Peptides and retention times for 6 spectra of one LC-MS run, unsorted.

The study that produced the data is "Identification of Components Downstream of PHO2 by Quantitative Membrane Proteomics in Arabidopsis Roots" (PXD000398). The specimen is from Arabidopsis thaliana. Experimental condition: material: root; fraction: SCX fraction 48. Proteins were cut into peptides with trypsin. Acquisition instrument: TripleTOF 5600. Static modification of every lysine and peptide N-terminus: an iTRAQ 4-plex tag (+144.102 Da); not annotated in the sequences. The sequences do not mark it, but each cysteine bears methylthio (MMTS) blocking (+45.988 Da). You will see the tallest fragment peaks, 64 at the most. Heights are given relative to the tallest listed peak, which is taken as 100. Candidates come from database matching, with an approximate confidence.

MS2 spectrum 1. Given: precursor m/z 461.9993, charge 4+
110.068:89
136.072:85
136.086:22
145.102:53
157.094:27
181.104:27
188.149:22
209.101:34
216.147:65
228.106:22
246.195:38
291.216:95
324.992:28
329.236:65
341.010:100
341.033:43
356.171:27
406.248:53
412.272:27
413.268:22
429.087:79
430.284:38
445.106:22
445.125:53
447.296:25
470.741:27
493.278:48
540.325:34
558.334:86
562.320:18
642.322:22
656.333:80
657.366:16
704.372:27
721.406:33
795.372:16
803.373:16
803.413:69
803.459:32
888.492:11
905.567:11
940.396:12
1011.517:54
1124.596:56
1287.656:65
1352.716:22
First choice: AITQYIAHFYSDK [confident]
Peak annotations:
291.22 → y1+
558.33 → b4+
656.33 → y4+
803.41 → y5+
329.24 → b2+
216.15 → b1+
1287.66 → y9+
1124.60 → y8+
1011.52 → y7+
406.25 → y2+
493.28 → y3+
430.28 → b3+
540.33 → b4-H2O+
721.41 → b5+
470.74 → y6++
704.37 → b5-NH3+
412.27 → b3-H2O+
188.15 → a1+
1352.72 → b10+
888.49 → b7-NH3+
Recorded at 65.3 min

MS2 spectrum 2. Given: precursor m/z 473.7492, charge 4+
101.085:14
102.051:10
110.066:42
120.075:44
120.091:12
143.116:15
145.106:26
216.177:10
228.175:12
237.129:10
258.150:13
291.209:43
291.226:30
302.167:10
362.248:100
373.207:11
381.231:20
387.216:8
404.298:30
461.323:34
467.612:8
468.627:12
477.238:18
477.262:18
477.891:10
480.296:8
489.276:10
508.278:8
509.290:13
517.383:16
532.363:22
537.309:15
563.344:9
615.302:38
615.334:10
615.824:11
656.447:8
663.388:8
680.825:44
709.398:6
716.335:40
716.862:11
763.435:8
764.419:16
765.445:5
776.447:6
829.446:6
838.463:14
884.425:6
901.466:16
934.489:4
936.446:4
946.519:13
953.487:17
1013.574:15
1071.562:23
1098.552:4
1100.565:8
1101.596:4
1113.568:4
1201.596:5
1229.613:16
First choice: VHVTQEDFEMAVAK [confident]
Peak annotations:
362.25 → y2+
680.83 → b10++
716.34 → b11++
615.30 → b9++
461.32 → y3+
532.36 → y4+
381.23 → b2+
477.24 → b7++
953.49 → b7+
1229.61 → b9+
838.46 → b6+
563.34 → b4-H2O+
480.30 → b3+
663.39 → y5+
1100.57 → b8+
709.40 → b5+
1201.60 → a9+
936.45 → b7-NH3+
Recorded at 43.9 min

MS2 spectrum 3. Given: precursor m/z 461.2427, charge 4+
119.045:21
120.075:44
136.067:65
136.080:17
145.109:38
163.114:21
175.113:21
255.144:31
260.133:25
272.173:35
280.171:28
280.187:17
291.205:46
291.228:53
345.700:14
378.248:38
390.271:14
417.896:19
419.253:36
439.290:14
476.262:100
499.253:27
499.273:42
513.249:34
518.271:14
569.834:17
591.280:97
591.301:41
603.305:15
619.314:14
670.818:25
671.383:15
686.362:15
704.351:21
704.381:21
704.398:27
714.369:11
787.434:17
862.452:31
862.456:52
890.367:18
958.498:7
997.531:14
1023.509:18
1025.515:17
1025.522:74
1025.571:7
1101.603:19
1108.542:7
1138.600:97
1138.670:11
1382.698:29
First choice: DKGESGYILDGFPR [confident]
Peak annotations:
476.26 → y4+
1138.60 → b8+
145.11 → whole tag
272.17 → y2+
255.14 → y2-NH3+
862.45 → b6+
260.13 → b1+
704.38 → y6+
1025.52 → b7+
686.36 → y6-H2O+
Recorded at 46.3 min

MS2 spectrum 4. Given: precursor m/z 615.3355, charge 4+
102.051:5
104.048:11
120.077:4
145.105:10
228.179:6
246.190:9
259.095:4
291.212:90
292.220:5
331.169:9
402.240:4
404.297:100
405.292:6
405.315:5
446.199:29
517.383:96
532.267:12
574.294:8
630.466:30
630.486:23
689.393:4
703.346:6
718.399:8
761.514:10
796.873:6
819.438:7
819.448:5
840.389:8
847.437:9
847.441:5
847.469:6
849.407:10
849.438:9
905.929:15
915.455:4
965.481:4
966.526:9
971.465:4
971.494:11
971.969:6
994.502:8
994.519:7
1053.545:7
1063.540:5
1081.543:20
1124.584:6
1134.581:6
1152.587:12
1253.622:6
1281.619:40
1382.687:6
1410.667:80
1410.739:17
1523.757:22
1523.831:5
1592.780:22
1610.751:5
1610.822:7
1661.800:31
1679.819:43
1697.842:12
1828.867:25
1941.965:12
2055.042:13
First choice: GEDKEFSAEEISSMILIK [confident]
Peak annotations:
404.30 → y2+
517.38 → y3+
291.21 → y1+
1410.67 → b10+
1679.82 → b13-H2O+
1281.62 → b9+
630.47 → y4+
446.20 → b3+
1828.87 → b14+
1592.78 → b12-H2O+
1523.76 → b11+
1081.54 → b7+
905.93 → b14-H2O++
2055.04 → b16+
1941.97 → b15+
1697.84 → b13+
532.27 → b7-H2O++
1152.59 → b8+
849.41 → b13++
761.51 → y5+
331.17 → b2+
840.39 → b13-H2O++
718.40 → b4+
994.50 → b6+
1053.55 → a7+
1134.58 → b8-H2O+
1253.62 → a9+
796.87 → b12-H2O++
1124.58 → a8+
971.97 → b15++ iso1
819.45 → a5+
1610.75 → b12+
1063.54 → b7-H2O+
847.44 → b5+
689.39 → y11++
971.47 → b15++
259.10 → EE internal
Recorded at 73.4 min

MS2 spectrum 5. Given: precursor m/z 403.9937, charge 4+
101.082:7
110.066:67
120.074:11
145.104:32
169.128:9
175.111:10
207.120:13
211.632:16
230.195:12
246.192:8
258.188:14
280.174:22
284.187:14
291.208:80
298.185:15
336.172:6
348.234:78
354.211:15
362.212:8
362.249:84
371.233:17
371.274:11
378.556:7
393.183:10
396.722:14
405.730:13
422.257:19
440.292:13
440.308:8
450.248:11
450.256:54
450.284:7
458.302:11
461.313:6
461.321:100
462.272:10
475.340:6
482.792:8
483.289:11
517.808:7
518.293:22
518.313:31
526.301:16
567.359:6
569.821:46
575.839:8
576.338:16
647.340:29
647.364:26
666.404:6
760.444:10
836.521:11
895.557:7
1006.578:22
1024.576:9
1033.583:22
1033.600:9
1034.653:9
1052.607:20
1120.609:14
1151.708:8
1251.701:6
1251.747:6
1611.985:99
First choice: LISHAGSLTNLAK [confident]
Peak annotations:
362.25 → y2+
291.21 → y1+
569.82 → b10++
1006.58 → b9-H2O+
298.19 → b4++
1120.61 → b10-H2O+
396.72 → b7-H2O++
258.19 → b1+
405.73 → b7++
440.29 → b3-H2O+
230.20 → a1+
458.30 → b3+
371.27 → b2+
462.27 → b8++
1024.58 → b9+
362.21 → b6++
1251.70 → b11+
475.34 → y3+
666.40 → b5+
Recorded at 37.0 min

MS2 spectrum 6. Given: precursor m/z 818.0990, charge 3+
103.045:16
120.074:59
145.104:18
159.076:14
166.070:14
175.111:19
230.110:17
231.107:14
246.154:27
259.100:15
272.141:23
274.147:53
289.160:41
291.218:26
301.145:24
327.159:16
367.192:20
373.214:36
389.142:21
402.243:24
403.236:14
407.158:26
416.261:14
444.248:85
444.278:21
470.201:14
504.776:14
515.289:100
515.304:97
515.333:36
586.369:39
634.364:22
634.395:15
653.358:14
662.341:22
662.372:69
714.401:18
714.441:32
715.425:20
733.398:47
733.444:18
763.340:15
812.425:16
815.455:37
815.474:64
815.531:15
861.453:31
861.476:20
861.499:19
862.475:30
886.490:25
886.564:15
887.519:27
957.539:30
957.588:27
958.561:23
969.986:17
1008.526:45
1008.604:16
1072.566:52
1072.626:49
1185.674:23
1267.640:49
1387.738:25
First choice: EVAAFAQFGSDLDAATQALLNR [confident]
Peak annotations:
515.29 → b4+
662.37 → b5+
815.47 → y7+
274.15 → b1+
1072.57 → y10+
733.40 → b6+
1008.53 → b8+
289.16 → y2+
586.37 → y5+
515.33 → y4+
373.21 → b2+
861.45 → b7+
957.54 → y9+
246.15 → a1+
407.16 → FGSD internal
1387.74 → y13+
402.24 → y3+
1185.67 → y11+
634.36 → a5+
812.43 → precursor-NH3+++
416.26 → a3+
Recorded at 107.2 min